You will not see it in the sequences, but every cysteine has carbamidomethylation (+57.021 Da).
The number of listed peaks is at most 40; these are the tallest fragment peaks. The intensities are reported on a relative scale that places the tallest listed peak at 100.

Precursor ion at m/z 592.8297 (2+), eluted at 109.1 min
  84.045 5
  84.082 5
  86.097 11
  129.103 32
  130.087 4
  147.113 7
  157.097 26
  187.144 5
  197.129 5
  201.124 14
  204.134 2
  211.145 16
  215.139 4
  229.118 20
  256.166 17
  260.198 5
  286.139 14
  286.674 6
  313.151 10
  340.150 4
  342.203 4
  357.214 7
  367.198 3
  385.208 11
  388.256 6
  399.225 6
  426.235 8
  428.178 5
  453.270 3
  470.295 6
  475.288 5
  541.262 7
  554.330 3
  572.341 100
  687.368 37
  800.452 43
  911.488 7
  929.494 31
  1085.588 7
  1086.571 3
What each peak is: 572.341 (y(6)) | 800.452 (y(8)) | 687.368 (y(7)) | 129.103 (a(2)) | 929.494 (y(9)) | 157.097 (b(2)) | 229.118 (int VE) | 256.166 (b(3)) | 286.139 (int GVE) | 201.124 (int VE-CO) | 385.208 (b(4)) | 86.097 (L/I immonium) | 313.151 (int PSGA) | 426.235 (int PSGAI) | 357.214 (a(4)) | 911.488 (y(9)-H2O) | 147.113 (y(1)) | 1085.588 (y(11)) | 388.256 (y(4)) | 286.674 (y(6)++) | 399.225 (int GVEL) | 84.082 (K-NH3 immonium) | 260.198 (y(2)) | 84.045 (E-H2O immonium) | 475.288 (y(5)) | 130.087 (y(1)-NH3) | 342.203 (int VEL) | 367.198 (b(4)-H2O) | 554.330 (y(6)-H2O)
Assignment: VGVELDPSGAIK (prob. 99%)
Mods: none
Formula: C52H89N13O18
Calculated monoisotopic mass: 1183.6449 Da

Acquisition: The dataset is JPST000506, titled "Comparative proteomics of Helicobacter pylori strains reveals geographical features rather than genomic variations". The sample: organism: Helicobacter pylori. Proteins were subjected to digestion with trypsin.